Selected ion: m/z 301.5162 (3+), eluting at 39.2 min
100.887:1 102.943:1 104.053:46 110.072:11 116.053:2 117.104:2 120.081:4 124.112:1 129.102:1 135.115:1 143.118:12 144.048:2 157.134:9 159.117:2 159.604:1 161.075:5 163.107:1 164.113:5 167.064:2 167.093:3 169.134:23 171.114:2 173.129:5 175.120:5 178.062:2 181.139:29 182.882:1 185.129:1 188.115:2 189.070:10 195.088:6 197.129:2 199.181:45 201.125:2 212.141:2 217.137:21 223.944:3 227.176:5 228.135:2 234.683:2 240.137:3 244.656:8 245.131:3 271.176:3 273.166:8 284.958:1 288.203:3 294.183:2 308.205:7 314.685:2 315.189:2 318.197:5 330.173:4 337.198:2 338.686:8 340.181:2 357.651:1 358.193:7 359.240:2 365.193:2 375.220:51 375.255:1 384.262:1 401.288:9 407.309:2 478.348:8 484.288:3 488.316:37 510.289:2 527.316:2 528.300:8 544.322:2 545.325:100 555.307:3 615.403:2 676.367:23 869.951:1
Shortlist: {"LIMGIGHR[Label:13C(6)]": "99%"}
PTMs: a heavy SILAC label on R8 | Chemical formula: C33[13C]6H69N13O9S | Calculated monoisotopic mass: 901.5263 Da | Precursor error: +0.5 ppm | Matched intensity: 70% | Bonds covered: 6 of 7 | Source protein: ATP-citrate synthase (ACLY, P53396) | Precursor neutral mass: 901.527 Da
Ions assigned: 104.053: M immonium, 110.072: H immonium, 143.118: internal GI-CO, 159.604: y2++, 161.075: internal MG-CO, 164.113: y1-NH3, 167.093: internal GH-CO, 171.114: internal GI, 181.139: y1, 188.115: y3++, 189.070: internal MG, 195.088: internal GH, 199.181: a2, 217.137: internal IM-CO, 227.176: b2, 228.135: internal GIG, 244.656: y4++, 245.131: internal IM, 273.166: y5++, 318.197: y2, 330.173: y6-NH3++, 338.686: y6++, 358.193: y3-NH3, 365.193: internal GIGH, 375.220: y3, 528.300: y5-NH3, 545.325: y5, 676.367: y6

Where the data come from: The sample originates from Homo sapiens. Recorded for this sample: strain: SNU-1; material: cells; health: stomach cancer; fraction: fraction 7. The peptides result from digestion with trypsin. Which instrument and fragmentation? Q Exactive and HCD.